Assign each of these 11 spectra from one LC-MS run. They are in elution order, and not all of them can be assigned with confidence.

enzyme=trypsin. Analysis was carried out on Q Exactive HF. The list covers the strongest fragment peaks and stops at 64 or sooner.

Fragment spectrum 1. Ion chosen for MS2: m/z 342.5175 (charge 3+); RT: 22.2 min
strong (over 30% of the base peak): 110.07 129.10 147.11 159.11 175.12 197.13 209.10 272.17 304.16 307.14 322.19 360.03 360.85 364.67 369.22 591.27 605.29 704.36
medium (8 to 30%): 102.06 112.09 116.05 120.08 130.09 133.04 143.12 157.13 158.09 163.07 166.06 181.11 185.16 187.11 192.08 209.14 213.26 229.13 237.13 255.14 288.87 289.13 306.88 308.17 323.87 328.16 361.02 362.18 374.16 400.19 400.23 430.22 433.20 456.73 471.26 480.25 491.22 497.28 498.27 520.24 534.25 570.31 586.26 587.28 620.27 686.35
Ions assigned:
102.06 immonium E
110.07 immonium H
112.09 immonium R-NH3
157.13 a2
158.09 y1-NH3
175.12 y1
304.16 y2
308.17 internal AHV
322.19 b3
433.20 y3
456.73 y8^2
534.25 y4
587.28 y5-H2O
605.29 y5
686.35 y6-H2O
704.36 y6
Sequence: LAHVATEER
Est. probability: 99%
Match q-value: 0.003

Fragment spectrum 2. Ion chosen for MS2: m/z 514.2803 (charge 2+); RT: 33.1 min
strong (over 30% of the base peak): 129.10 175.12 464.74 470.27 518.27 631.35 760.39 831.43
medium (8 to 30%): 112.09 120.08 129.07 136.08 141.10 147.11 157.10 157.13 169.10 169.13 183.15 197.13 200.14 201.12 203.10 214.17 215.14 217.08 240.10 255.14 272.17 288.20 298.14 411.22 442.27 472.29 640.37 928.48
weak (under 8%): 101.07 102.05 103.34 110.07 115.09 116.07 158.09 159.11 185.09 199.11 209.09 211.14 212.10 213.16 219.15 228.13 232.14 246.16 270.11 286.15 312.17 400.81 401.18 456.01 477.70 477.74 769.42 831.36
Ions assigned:
101.07 immonium Q
102.05 immonium E
112.09 immonium R-NH3
158.09 y1-NH3
169.13 a2
175.12 y1
197.13 b2
246.16 y2
298.14 internal PAE
411.22 internal PAEL
464.74 y9^2
518.27 y5
631.35 y6
760.39 y7
831.43 y8
928.48 y9
Sequence: VPAELGQSAR
Est. probability: 99%
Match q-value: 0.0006

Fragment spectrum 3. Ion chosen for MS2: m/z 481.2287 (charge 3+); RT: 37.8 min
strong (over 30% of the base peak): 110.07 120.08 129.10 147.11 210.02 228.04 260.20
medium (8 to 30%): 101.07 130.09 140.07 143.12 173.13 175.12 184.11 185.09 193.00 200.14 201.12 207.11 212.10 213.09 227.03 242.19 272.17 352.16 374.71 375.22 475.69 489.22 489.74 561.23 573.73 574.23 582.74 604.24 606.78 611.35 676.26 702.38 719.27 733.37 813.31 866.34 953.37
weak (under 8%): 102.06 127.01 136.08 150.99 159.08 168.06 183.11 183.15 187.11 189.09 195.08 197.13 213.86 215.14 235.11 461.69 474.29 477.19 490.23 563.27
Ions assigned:
101.07 a1
110.07 immonium H
120.08 immonium F
129.10 y1-H2O
130.09 y1-NH3
147.11 y1
189.09 internal TS
207.11 internal SF-CO
212.10 b2-H2O
213.09 b2-NH3
235.11 internal SF
242.19 y2-H2O
260.20 y2
352.16 internal HVD
374.71 y6^2
375.22 y3
474.29 y4
475.69 b8-H2O^2
489.22 internal DHHV
489.74 y8^2
561.23 b5-H2O
563.27 y9^2
582.74 b10-H2O^2
606.78 y10^2
611.35 y5
676.26 b6-H2O
813.31 b7-H2O
Sequence: QTSFDDHHVDIK
Est. probability: 99%
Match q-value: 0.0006

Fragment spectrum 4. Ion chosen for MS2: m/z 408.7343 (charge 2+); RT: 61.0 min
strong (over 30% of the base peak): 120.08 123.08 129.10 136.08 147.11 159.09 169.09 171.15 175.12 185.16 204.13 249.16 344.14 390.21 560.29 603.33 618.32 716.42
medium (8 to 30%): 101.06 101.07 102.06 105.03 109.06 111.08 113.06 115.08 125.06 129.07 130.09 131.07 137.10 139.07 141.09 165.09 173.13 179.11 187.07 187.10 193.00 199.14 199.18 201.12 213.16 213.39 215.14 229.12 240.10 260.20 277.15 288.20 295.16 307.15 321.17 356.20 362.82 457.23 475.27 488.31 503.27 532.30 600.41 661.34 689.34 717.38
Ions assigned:
129.10 y1-H2O
130.09 y1-NH3
147.11 y1
159.09 immonium W
171.15 a2
199.14 b2
204.13 y2
390.21 y3
618.32 y5
717.38 y6
Sequence: VVDIWGK
Est. probability: 65%
Lower-ranked matches: other - 35%

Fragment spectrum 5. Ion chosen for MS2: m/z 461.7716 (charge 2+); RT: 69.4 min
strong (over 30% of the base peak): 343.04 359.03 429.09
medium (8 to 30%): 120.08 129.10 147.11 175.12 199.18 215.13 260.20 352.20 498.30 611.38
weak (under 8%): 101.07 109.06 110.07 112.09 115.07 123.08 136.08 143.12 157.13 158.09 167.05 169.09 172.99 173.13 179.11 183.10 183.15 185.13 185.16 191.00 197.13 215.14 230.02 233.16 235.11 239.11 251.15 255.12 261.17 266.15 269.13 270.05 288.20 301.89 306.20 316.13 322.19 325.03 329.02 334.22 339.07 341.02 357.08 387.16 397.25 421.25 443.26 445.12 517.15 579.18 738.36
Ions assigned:
101.07 immonium Q
110.07 immonium H
129.10 y1-H2O
147.11 y1
260.20 y2
306.20 y5^2
397.25 y3
498.30 y4
611.38 y5
Sequence: [Gln->pyro-Glu]-QSLLTHLK
Est. probability: 80%
Lower-ranked matches: other - 20%

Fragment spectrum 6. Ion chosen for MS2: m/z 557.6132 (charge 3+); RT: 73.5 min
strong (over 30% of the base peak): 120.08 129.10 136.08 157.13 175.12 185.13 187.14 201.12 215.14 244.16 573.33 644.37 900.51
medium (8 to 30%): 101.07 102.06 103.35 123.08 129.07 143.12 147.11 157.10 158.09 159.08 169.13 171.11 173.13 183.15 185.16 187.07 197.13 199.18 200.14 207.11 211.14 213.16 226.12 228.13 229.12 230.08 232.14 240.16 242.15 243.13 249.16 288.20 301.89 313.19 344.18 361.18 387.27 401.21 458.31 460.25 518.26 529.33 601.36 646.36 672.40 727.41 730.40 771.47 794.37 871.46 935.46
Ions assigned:
101.07 immonium Q
136.08 immonium Y
157.13 a2
158.09 y1-NH3
175.12 y1
185.13 b2
288.20 y2
313.19 b3
387.27 y3
458.31 y4
573.33 y5
644.37 y6
727.41 y7-CH4SO
871.46 y9-CH4SO
935.46 y9
Sequence: AIQLYM[Oxidation]GSM[Oxidation]ADAVIR
Est. probability: 99%
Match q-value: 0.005

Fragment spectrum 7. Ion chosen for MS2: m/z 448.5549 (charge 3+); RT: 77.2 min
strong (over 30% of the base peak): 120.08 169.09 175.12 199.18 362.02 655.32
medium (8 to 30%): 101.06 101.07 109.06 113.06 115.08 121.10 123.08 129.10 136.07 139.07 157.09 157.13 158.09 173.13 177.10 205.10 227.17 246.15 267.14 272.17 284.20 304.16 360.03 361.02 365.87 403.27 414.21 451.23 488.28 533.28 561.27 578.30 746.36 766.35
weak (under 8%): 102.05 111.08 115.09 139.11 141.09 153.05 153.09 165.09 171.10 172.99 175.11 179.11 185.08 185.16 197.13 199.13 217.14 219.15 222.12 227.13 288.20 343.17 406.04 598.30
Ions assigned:
101.07 immonium Q
102.05 immonium E
120.08 immonium F
158.09 y1-NH3
175.12 y1
304.16 y2
343.17 b3
414.21 b4
451.23 y3
533.28 a5
561.27 b5
598.30 y4
655.32 y5
746.36 b7
766.35 y6-NH3
Sequence: ARDAFQGFFER
Est. probability: 99%
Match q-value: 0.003

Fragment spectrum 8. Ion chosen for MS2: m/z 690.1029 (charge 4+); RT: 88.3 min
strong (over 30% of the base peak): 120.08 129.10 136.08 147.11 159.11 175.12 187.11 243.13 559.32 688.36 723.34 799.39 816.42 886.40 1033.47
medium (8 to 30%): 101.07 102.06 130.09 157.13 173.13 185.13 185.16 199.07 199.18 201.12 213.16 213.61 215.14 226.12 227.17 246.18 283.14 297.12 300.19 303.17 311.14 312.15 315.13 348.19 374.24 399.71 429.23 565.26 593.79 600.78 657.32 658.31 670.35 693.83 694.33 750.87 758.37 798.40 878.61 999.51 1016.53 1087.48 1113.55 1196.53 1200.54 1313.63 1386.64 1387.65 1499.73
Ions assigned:
101.07 immonium Q
102.06 immonium E
129.10 y1-H2O
130.09 y1-NH3
147.11 y1
157.13 internal AL-CO
159.11 a2
173.13 internal SL-CO
185.13 internal AL
185.16 internal VL-CO
187.11 b2
199.18 internal LL-CO
201.12 internal SL
213.16 internal VL
215.14 internal LE-CO
227.17 internal LL
243.13 internal LE
246.18 y2
297.12 internal AEN-H2O
300.19 b3
315.13 internal AEN
374.24 y3
399.71 y7-H2O^2
429.23 b4
559.32 y5
593.79 b11^2
658.31 b12^2
670.35 y6-H2O
688.36 y6
693.83 b13^2
694.33 b13^2+i
798.40 y7-H2O
799.39 y7-NH3
816.42 y7
999.51 y9-NH3
1016.53 y9
1386.64 b13
1387.65 b13+i
1499.73 b14
Sequence: SVLEAENSAEREALLESLQEGQQVK
Est. probability: 99%
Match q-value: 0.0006

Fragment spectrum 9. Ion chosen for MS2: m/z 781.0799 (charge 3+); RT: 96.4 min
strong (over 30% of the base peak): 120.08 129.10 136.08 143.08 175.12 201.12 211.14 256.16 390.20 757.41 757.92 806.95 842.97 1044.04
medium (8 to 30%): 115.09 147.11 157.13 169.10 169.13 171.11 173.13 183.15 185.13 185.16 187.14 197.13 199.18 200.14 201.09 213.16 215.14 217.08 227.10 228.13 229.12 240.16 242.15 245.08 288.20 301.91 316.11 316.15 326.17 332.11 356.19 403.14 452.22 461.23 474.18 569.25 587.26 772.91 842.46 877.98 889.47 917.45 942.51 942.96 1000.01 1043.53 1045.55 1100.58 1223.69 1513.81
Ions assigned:
115.09 a2
143.08 b2
228.13 internal AVG
242.15 internal AAV
256.16 b3
316.11 internal DEA
316.15 internal LSD
332.11 internal SDE
356.19 internal GGLQ
390.20 y4
403.14 internal SDEA
461.23 y5
569.25 b6-H2O
587.26 b6
757.41 y15^2
757.92 y15^2+i
806.95 y16^2
842.46 y17^2
842.97 y17^2+i
877.98 y18^2
917.45 y9
942.51 y19^2
1000.01 y20^2
1043.53 y21^2
1044.04 y21^2+i
1045.55 y10
1513.81 y15
Sequence: AALSDEAAVGGLQIKLDDLAKGDA
Est. probability: 99%
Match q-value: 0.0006

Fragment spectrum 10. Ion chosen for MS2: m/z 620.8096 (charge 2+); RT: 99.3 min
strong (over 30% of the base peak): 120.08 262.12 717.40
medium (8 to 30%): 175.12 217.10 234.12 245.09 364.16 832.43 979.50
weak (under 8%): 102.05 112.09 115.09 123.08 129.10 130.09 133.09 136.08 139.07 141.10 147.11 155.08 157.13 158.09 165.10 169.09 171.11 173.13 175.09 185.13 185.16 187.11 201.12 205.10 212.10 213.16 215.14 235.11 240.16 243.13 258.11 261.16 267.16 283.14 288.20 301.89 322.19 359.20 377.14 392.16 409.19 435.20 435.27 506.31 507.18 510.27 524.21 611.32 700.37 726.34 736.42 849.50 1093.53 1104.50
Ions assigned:
112.09 immonium R-NH3
120.08 immonium F
157.13 internal AL-CO
158.09 y1-NH3
175.12 y1
185.13 internal AL
212.10 internal PN
234.12 a2
245.09 b2-NH3
261.16 internal LF
262.12 b2
283.14 internal PNA
322.19 y2
359.20 y6^2
377.14 internal NFD
392.16 b3-NH3
409.19 b3
435.27 y3
506.31 y4
507.18 b4-NH3
524.21 b4
700.37 y6-NH3
717.40 y6
832.43 y7
979.50 y8
1093.53 y9
Sequence: FNFDPNALFR
Est. probability: 99%
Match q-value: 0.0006

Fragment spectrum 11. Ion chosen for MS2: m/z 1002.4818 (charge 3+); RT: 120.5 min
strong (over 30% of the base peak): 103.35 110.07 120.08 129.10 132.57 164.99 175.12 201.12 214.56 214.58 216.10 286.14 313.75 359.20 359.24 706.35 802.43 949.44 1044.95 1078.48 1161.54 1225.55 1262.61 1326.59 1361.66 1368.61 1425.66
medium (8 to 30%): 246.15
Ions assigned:
120.08 immonium F
175.12 y1
201.12 internal VT
216.10 internal TN
246.15 y2
286.14 internal IGD
359.24 y3
706.35 y6
949.44 y8
1078.48 y9
1161.54 y10-CH4SO
1225.55 y10
1326.59 y11
1361.66 y12-CH4SO
1368.61 b13
1425.66 y12
Sequence: AATTTFM[Oxidation]TNQIGDVLVTFENEAEM[Oxidation]IAR
Est. probability: 90%
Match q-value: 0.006